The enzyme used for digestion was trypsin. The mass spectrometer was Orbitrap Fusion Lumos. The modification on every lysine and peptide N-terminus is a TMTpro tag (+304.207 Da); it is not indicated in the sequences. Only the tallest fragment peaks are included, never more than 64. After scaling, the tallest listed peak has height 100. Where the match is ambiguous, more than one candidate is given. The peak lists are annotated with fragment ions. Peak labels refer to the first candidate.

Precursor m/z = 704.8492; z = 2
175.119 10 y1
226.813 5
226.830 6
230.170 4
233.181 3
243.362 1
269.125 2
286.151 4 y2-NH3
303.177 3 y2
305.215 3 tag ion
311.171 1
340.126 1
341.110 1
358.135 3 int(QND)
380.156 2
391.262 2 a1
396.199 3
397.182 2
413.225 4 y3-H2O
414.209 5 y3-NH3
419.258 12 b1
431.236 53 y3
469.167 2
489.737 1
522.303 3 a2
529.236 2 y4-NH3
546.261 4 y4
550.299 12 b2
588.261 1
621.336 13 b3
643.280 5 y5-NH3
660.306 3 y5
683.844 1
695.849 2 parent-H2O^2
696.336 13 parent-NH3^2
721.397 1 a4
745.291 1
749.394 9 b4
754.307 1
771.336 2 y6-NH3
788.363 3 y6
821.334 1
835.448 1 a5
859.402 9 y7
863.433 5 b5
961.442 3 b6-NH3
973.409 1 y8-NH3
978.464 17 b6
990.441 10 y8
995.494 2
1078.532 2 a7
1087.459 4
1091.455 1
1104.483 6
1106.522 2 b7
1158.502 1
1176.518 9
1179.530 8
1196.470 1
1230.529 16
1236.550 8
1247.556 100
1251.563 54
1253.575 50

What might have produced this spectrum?
NMAQNDQQR, probability 0.99